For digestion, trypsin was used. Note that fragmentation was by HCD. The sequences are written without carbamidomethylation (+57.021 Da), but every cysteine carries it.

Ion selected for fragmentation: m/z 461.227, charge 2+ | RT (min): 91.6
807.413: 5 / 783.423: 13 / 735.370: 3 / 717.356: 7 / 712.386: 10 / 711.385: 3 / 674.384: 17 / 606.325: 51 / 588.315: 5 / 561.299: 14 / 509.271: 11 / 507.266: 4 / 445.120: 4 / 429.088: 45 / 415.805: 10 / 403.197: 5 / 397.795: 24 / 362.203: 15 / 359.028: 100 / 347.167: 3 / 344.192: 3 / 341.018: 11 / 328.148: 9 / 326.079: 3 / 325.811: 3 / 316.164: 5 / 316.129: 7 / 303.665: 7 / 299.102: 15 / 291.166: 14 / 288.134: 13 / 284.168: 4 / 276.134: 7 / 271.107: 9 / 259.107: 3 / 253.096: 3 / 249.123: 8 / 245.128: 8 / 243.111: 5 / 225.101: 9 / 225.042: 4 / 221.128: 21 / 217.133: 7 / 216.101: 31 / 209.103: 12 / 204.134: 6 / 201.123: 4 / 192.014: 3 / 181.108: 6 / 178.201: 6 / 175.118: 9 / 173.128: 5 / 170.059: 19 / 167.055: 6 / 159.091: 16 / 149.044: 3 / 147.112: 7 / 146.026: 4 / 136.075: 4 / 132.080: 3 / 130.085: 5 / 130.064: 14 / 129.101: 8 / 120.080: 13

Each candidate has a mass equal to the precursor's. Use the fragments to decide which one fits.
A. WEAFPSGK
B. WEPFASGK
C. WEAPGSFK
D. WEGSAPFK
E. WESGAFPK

Answer B: WEPFASGK. b and y ions with a match: 7 for A, 9 for B, 5 for C, 5 for D and 5 for E.

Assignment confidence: very strong
Interpreted peaks: imm(F) at 120.080; y1-H2O at 129.101; y1-NH3 at 130.085; y1 at 147.112; imm(W) at 159.091; y2 at 204.134; a2 at 288.134; y3 at 291.166; y6(2+) at 303.665; b2 at 316.129; int(PFA) at 316.164; y4-H2O at 344.192; y4 at 362.203; int(PFAS) at 403.197; y5 at 509.271; y6-H2O at 588.315; y6 at 606.325; y7-H2O at 717.356; y7 at 735.370